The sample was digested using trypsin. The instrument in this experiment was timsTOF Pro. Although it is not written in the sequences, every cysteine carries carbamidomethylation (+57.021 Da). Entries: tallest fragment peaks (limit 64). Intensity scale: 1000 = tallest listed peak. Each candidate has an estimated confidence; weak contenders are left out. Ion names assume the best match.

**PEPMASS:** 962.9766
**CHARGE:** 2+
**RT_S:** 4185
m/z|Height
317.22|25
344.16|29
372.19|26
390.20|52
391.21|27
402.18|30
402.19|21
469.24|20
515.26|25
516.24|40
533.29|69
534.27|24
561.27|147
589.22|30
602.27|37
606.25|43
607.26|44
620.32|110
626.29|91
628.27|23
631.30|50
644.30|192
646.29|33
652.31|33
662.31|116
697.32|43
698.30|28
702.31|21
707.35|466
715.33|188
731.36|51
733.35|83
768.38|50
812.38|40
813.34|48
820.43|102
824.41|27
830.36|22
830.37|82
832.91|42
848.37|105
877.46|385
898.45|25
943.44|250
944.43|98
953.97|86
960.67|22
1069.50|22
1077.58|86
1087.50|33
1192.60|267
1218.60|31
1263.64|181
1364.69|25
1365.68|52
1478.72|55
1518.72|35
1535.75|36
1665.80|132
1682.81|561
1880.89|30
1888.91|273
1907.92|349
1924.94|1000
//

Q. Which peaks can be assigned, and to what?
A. 317.22 y3+, 533.29 y5+, 620.32 y6+, 707.35 y7+, 820.43 y8+, 877.46 y9+, 1077.58 y11+, 1192.60 y12+, 1263.64 y13+, 1364.69 y14+, 1478.72 y15+, 1535.75 y16+, 768.38 y16++, 1682.81 y17+, 898.45 y18++, 390.20 b3+, 561.27 b5+, 662.31 b6+, 733.35 b7+, 848.37 b8+, 1218.60 b12+, 731.36 y15-NH3++, 1518.72 y16-NH3+, 1665.80 y17-NH3+, 832.91 y17-H2O++, 372.19 b3-H2O+, 644.30 b6-H2O+, 715.33 b7-H2O+, 830.37 b8-H2O+, 943.44 b9-H2O+, 944.43 b9-NH3+, 1087.50 b11-H2O+, 953.97 prec-H2O++, 1924.94 prec+, 344.16 int. GNTA

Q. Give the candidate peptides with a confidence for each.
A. EIFGNTADLSGISSSEGLK - secure, 99%

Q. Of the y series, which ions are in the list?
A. y3, y5, y6, y7, y8, y9, y11, y12, y13, y14, y15, y16, y17 and y18.

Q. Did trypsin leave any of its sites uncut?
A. Zero.

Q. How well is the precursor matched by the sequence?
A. Taking 962.9786 as the calculated m/z, the error equals -2.0 ppm.

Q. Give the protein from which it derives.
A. Serpin peptidase inhibitor, clade A (Alpha-1 antiproteinase, antitrypsin), member 10a (serpina10a, A0A6P6RMB7, Carassius auratus), residues 308 to 326; number of other genes with the same peptide: 1.